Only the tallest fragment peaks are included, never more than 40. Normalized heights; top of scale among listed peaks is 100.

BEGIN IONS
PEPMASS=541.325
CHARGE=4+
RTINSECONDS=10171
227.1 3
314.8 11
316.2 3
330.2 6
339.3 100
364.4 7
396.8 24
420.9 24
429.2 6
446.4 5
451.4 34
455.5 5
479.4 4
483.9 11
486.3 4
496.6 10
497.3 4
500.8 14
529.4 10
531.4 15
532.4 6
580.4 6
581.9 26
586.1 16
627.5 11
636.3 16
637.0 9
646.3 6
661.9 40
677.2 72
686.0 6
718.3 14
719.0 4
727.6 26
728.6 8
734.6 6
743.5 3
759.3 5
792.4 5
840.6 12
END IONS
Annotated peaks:
ion	m/z
y_1	451.4
y_2	580.4
y_3(2+)	339.3
y_4	792.4
y_4(2+)	396.8
y_5(2+)	446.4
y_8(2+)	581.9
y_9(2+)	661.9
y_10(2+)	718.3
b_2	531.4
b_3(2+)	314.8
b_4	727.6
b_5	840.6
b_5(2+)	420.9
b_6(2+)	500.8
b_7(2+)	529.4
b_8(2+)	586.1
b_9(2+)	636.3
b_10(2+)	686.0
b_11(2+)	743.5
b_9-H2O(2+)	627.5
b_10-H2O(2+)	677.2
b_11-H2O(2+)	734.6
b_2+i	532.4
b_4+i	728.6
Best candidate: [+304.2071]-ILPVLC[+57.0215]GLTVDPEK[+304.2071]
Confidence: 0.99
Other contenders: n/a
Mods: a TMTpro tag on the N-terminus, carbamidomethylation on C6 and a TMTpro tag on K14; Chemical formula: C86[13C]14H170N18[15N]4O27S; Explained intensity: 85%; Precursor neutral mass: 2161.271 Da; Residues whose order the peaks leave open: I1-L2

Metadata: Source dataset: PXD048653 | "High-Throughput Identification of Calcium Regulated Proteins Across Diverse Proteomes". The sample derives from Homo sapiens. Protein cleavage by trypsin. Spectra were recorded on Orbitrap Eclipse using CID fragmentation. The fragment scans are low resolution (about ±0.5 m/z).